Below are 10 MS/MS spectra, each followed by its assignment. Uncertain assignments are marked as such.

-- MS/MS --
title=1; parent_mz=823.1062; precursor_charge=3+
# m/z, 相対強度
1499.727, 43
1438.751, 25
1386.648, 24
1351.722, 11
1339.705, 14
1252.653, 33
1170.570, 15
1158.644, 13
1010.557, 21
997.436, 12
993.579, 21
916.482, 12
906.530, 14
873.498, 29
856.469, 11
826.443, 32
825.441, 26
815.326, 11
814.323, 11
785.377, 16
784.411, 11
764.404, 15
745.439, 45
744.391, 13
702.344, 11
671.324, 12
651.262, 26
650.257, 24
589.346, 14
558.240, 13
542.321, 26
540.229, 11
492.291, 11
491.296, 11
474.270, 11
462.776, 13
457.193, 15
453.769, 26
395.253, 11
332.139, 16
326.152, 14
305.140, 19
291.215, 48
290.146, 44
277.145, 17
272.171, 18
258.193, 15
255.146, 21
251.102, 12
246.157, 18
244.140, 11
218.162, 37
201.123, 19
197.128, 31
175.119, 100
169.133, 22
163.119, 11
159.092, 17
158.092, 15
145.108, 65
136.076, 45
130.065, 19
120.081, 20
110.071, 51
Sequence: (itraq4)-TPPMMTLISVGGQHQGVFGLPR 0.99
PTMs: an iTRAQ 4-plex tag on the N-terminus
Precursor error: -1.2 ppm
Measured neutral mass: 2466.297 Da
Assignments:
110.07  immonium H
120.08  immonium F
145.11  cleaved tag
158.09  y1-NH3
175.12  y1
218.16  a1
246.16  b1
255.15  y2-NH3
272.17  y2
326.15  internal PPM
457.19  internal PPMM
558.24  internal PPMMT
589.35  y5
671.32  internal PPMMTL
702.34  b5
745.44  y7
785.38  b6-H2O
856.47  y8-NH3
873.50  y8
916.48  b7
1010.56  y9
1252.65  y12
1351.72  y13
1438.75  y14

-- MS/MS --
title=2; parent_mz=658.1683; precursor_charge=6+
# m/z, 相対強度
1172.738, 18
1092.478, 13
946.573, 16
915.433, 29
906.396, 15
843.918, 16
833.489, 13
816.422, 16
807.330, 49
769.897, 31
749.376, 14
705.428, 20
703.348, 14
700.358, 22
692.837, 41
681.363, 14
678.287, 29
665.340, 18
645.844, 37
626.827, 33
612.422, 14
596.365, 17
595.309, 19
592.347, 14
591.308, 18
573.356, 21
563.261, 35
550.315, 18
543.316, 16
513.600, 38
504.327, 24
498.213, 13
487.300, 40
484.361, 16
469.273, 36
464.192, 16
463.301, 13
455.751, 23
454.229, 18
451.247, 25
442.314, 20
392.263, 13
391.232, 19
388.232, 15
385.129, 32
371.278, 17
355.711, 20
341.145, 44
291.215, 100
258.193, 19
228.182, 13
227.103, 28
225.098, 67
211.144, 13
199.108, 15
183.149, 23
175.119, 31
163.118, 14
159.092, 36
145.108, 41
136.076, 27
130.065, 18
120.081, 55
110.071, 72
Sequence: SHC(cam)IAEVEK(itraq4)DAIPENLPPLTADFAEDK(itraq4)DVC(cam)K(itraq4) 0.90
PTMs: carbamidomethylation on C3, an iTRAQ 4-plex tag on K9, an iTRAQ 4-plex tag on K27, carbamidomethylation on C30 and an iTRAQ 4-plex tag on K31
Precursor error: -1.2 ppm
Measured neutral mass: 3942.966 Da
Assignments:
110.07  immonium H
120.08  immonium F
145.11  cleaved tag
225.10  b2
291.22  y1
341.15  internal PEN
385.13  b3
451.25  y2
454.23  internal IPEN
469.27  y5++
487.30  internal K(itraq4)DV
498.21  b4
550.32  y3
591.31  y7++
595.31  internal PPLTAD
626.83  y8++
665.34  y4
692.84  b11++
700.36  y9++
749.38  b12++
816.42  y19+++
843.92  y12++

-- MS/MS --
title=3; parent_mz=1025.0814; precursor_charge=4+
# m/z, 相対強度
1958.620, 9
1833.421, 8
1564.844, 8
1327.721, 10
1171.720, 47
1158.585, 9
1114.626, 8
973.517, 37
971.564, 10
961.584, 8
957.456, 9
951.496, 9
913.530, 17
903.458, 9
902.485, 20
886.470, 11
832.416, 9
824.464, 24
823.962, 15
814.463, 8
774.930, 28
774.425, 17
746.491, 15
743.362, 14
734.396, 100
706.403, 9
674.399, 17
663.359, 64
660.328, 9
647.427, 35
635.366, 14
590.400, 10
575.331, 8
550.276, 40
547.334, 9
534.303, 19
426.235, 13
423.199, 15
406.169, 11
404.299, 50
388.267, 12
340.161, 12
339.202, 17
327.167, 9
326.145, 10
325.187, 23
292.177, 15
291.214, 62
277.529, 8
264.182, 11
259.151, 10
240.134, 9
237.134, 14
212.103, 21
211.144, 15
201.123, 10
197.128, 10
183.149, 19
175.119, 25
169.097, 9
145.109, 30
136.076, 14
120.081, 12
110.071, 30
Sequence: (itraq4)-NSFGLAPAAPLQVHVPLSPNQTVEISLPLNTVGSVLK(itraq4) as its M+1 isotope 0.80; alternatively (itraq4)-NSFGLAPAAPLQVHVPLSPN(deam)QTVEISLPLNTVGSVLK(itraq4) 0.05
Measured neutral mass: 4096.296 Da (M+1 peak)
Assignments (first sequence):
110.07  immonium H
120.08  immonium F
145.11  cleaved tag
169.10  internal AP
183.15  internal PL-CO
197.13  internal VP
201.12  internal LS
211.14  internal PL
212.10  internal PN
237.13  internal VH
240.13  internal APA
259.15  b1
291.21  y1
325.19  internal PLN
339.20  internal PLQ
340.16  internal PNQ
404.30  y2
426.24  internal PLNT
550.28  b4
575.33  internal PLQVH
590.40  y4
635.37  a5
647.43  y5
663.36  b5
674.40  internal PLQVHV
706.40  a6
734.40  b6
746.49  y6
774.43  b14++
774.93  b14++ 13C
823.96  b15++
824.46  b15++ 13C
902.49  b8
961.58  y8
971.56  y17++
973.52  b9
1171.72  y10

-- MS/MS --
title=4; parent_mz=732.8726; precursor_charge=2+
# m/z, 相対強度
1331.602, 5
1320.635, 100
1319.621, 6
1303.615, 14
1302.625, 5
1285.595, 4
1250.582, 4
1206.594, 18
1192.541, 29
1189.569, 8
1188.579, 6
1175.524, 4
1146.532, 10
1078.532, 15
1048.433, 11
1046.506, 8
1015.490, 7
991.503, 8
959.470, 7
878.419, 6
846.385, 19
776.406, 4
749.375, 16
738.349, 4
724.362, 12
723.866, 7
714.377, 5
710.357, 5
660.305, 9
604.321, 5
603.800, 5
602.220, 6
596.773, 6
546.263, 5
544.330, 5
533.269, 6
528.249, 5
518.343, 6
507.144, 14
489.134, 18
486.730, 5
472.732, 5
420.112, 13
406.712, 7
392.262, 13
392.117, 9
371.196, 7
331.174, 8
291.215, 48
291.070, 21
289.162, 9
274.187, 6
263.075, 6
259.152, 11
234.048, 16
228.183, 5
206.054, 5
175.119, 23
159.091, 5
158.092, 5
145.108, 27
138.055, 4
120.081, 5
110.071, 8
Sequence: (itraq4)-NQSLEFSAMK(itraq4) with a sodium ion in place of a proton (+21.982 Da) (unlocalised) 0.90
Measured neutral mass: 1463.731 Da
Assignments:
120.08  immonium F
145.11  cleaved tag
259.15  b1
274.19  y1-NH3
291.22  y1
603.80  y9++
710.36  a5
723.87  precursor-H2O++
724.36  precursor-NH3++
738.35  b5
878.42  y6
991.50  y7
1078.53  y8
1188.58  y9-H2O
1189.57  y9-NH3
1206.59  y9

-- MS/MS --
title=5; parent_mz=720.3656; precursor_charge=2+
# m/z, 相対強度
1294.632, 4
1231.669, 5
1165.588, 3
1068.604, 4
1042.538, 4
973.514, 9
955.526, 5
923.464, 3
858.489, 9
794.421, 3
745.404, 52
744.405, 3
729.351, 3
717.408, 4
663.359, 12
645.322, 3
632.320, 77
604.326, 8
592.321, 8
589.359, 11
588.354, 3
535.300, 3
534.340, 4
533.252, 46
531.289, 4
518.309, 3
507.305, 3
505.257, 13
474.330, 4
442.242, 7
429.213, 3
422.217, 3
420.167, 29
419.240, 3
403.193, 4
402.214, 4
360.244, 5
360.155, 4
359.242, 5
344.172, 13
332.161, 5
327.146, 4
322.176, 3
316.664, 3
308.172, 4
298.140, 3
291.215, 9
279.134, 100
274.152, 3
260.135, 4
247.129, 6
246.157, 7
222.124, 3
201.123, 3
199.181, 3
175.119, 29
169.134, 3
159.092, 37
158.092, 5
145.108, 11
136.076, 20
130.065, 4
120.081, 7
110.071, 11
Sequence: (itraq4)-EELEFEVPFR as its M+1 isotope 0.75; alternatively something else 0.25
Measured neutral mass: 1438.717 Da (M+1 peak)
Assignments:
120.08  immonium F
145.11  cleaved tag
158.09  y1-NH3
175.12  y1
246.16  a1
274.15  b1
402.21  y3-NH3
403.19  b2
419.24  y3
518.31  y4
645.32  b4
794.42  y6
923.46  y7
1165.59  y9

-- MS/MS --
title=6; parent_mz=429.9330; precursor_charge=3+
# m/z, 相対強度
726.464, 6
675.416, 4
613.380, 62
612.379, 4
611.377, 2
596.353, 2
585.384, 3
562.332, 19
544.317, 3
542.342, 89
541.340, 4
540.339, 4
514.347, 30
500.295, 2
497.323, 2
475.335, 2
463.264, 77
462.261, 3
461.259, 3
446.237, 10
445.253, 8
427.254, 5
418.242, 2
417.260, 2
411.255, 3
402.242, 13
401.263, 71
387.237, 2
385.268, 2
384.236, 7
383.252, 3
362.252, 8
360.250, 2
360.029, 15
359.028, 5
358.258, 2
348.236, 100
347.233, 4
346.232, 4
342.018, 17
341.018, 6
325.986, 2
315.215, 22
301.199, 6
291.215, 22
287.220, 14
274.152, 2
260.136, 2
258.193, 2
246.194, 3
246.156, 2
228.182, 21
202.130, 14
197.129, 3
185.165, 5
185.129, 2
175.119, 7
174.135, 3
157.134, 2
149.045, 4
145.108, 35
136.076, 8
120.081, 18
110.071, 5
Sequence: (itraq4)-GINIALVN(deam)GK(itraq4) 0.99
PTMs: an iTRAQ 4-plex tag on the N-terminus, deamidation on N8 and an iTRAQ 4-plex tag on K10
Precursor error: -2.3 ppm
Measured neutral mass: 1286.777 Da
Assignments:
145.11  cleaved tag
157.13  internal IA-CO
174.14  a1
185.13  internal IA
202.13  b1
287.22  a2
291.22  y1
315.22  b2
348.24  y2
401.26  a3
445.25  y3-H2O
446.24  y3-NH3
463.26  y3
514.35  a4
542.34  b4
562.33  y4
585.38  a5
596.35  b5-NH3
613.38  b5
675.42  y5
726.46  b6

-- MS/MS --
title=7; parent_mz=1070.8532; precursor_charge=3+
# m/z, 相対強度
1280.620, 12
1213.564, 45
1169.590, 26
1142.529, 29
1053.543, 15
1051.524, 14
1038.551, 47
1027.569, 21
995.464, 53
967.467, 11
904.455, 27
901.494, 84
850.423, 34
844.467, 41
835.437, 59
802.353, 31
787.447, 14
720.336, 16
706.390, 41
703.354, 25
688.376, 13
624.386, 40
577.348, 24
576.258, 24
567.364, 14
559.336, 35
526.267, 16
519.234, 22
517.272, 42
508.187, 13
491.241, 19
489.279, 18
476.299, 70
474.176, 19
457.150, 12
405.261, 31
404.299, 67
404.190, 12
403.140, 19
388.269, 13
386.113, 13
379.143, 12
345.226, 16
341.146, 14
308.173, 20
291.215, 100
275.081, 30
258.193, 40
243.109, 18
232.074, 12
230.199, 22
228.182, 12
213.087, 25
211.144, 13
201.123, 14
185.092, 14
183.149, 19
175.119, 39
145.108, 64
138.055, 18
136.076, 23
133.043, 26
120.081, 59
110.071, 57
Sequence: (itraq4)-LFATEEC(cam)FAIC(cam)NQALQMHGGYGYLK(itraq4) as its M+1 isotope 0.95
PTMs: an iTRAQ 4-plex tag on the N-terminus, carbamidomethylation on C7, carbamidomethylation on C11 and an iTRAQ 4-plex tag on K25
Measured neutral mass: 3209.538 Da (M+1 peak)
Assignments:
110.07  immonium H
120.08  immonium F
133.04  immonium C(cam)
136.08  immonium Y
145.11  cleaved tag
230.20  a1
243.11  internal NQ
258.19  b1
275.08  internal C(cam)N
291.22  y1
379.14  internal C(cam)FA
403.14  internal C(cam)NQ
404.30  y2
405.26  b2
474.18  internal C(cam)NQA
476.30  b3
508.19  internal EC(cam)FA
559.34  b4-H2O
567.36  y3
577.35  b4
624.39  y4
688.38  b5-H2O
706.39  b5
787.45  y5
835.44  b6
844.47  y6
901.49  y7
967.47  a7
995.46  b7
1038.55  y8
1142.53  b8
1169.59  y9
1213.56  b9
1280.62  y10-NH3

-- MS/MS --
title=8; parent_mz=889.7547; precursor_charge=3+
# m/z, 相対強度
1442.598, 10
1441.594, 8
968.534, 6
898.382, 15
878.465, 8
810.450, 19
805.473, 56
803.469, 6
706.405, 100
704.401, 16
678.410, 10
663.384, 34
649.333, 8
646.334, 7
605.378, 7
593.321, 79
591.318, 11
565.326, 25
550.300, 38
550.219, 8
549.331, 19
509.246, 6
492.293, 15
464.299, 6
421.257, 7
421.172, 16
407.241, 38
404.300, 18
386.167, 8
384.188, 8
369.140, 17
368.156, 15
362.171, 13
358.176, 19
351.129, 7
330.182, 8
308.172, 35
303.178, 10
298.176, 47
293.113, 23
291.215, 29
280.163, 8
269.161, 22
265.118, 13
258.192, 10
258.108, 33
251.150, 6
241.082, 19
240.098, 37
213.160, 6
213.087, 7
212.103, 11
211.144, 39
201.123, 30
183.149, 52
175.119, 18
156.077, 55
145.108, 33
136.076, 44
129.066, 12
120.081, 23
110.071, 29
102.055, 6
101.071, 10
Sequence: (itraq4)-YIELFLNSTPGGGSGMGGSGMGGYGR as its M+1 isotope 0.90
PTMs: an iTRAQ 4-plex tag on the N-terminus
Measured neutral mass: 2666.242 Da (M+1 peak)
Assignments:
102.06  immonium E
120.08  immonium F
136.08  immonium Y
145.11  cleaved tag
175.12  y1
308.17  b1
421.26  b2
509.25  y5
550.30  b3
663.38  b4
810.45  b5
898.38  y10
1441.59  y17
1442.60  y17 13C

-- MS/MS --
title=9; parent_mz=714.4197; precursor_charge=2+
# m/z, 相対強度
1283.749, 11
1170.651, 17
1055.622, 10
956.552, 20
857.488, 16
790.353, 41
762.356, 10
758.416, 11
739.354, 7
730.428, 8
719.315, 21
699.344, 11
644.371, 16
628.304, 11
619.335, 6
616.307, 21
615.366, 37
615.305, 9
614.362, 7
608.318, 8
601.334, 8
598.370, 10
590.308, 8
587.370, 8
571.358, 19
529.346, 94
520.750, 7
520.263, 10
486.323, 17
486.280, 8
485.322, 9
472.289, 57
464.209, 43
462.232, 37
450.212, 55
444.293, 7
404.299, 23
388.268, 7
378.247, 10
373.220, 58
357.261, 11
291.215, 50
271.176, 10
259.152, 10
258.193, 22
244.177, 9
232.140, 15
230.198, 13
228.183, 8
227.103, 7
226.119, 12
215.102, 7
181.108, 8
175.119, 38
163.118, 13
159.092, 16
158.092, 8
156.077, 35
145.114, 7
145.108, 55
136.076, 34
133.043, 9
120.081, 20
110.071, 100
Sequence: (itraq4)-IDVVVNN(deam)AGILR 0.98
PTMs: an iTRAQ 4-plex tag on the N-terminus and deamidation on N7
Precursor error: -1.2 ppm
Measured neutral mass: 1426.825 Da
Assignments:
145.11  cleaved tag
158.09  y1-NH3
175.12  y1
230.20  a1
258.19  b1
271.18  y2-NH3
373.22  b2
444.29  a3
472.29  b3
529.35  y5
571.36  b4
644.37  y6
758.42  y7
857.49  y8
956.55  y9
1055.62  y10
1170.65  y11

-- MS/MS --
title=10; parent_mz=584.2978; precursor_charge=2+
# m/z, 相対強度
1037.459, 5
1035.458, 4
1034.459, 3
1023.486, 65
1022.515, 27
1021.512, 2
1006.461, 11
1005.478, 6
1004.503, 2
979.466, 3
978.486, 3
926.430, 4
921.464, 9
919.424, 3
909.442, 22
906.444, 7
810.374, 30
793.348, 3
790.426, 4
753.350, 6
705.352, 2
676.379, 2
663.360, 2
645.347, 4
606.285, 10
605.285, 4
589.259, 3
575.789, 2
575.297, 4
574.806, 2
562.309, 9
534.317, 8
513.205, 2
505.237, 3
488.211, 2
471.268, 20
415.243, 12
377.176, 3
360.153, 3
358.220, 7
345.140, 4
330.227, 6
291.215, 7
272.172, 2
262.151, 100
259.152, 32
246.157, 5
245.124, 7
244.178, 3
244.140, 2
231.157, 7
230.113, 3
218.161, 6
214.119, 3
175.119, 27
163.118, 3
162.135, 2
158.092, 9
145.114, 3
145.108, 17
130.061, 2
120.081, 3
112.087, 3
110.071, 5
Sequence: (itraq4)-NVGFTQDSR 0.99
PTMs: an iTRAQ 4-plex tag on the N-terminus
Precursor error: +0.7 ppm
Measured neutral mass: 1166.581 Da
Assignments:
112.09  immonium R-NH3
120.08  immonium F
145.11  cleaved tag
158.09  y1-NH3
175.12  y1
230.11  internal TQ
231.16  a1
244.14  y2-H2O
245.12  y2-NH3
259.15  b1
262.15  y2
330.23  a2
345.14  internal TQD
358.22  b2
360.15  y3-NH3
377.18  y3
415.24  b3
488.21  y4-NH3
505.24  y4
534.32  a4
562.31  b4
575.30  precursor-H2O++
575.79  precursor-NH3++
589.26  y5-NH3
606.29  y5
645.35  b5-H2O
663.36  b5
753.35  y6
793.35  y7-NH3
810.37  y7
906.44  b7
909.44  y8

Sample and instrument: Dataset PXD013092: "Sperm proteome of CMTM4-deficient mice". Organism: Mus musculus. Experimental condition: material: sperm; itraq mix: Cmtm4 knockout and wild type. The protease used was trypsin. Spectra from Q Exactive.